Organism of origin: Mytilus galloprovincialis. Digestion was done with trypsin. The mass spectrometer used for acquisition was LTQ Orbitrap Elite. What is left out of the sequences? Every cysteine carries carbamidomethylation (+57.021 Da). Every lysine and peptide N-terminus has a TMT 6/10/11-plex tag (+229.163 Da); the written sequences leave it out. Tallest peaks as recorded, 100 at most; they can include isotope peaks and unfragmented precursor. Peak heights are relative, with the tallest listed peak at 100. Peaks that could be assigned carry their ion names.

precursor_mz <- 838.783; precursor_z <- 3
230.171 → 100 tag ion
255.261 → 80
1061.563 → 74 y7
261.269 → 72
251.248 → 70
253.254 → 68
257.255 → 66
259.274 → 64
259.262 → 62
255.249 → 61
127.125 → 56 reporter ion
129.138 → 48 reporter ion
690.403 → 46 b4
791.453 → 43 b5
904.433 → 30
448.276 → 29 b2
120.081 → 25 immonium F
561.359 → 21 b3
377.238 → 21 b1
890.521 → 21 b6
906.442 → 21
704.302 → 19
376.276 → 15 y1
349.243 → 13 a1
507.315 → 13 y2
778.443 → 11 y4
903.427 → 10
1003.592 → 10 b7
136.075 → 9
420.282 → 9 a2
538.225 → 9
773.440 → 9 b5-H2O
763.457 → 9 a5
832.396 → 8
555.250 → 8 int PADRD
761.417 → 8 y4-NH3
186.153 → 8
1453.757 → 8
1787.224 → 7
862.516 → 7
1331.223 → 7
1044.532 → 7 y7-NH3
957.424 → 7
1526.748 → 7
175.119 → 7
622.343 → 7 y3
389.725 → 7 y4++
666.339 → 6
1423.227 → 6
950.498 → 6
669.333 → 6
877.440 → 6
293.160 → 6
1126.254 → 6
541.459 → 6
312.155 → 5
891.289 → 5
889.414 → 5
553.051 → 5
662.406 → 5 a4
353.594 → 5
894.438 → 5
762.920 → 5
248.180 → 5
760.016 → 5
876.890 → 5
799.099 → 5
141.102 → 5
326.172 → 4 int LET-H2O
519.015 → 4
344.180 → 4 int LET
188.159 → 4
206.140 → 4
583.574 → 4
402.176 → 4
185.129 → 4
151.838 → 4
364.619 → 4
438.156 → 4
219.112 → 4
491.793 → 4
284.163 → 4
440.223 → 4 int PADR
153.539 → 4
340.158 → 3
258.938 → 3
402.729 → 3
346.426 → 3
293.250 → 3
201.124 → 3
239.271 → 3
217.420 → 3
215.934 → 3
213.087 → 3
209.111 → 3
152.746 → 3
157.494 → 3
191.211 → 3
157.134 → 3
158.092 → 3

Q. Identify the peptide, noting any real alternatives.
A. {"FALETVLFSTDPADRDMK": "99%"}

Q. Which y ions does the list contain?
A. y1, y2, y3, y4 and y7.

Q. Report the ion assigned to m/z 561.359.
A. m/z 561.359 is b3: the first 3 residues (FAL), charge 1+.

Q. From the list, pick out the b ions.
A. b1, b2, b3, b4, b5, b6 and b7.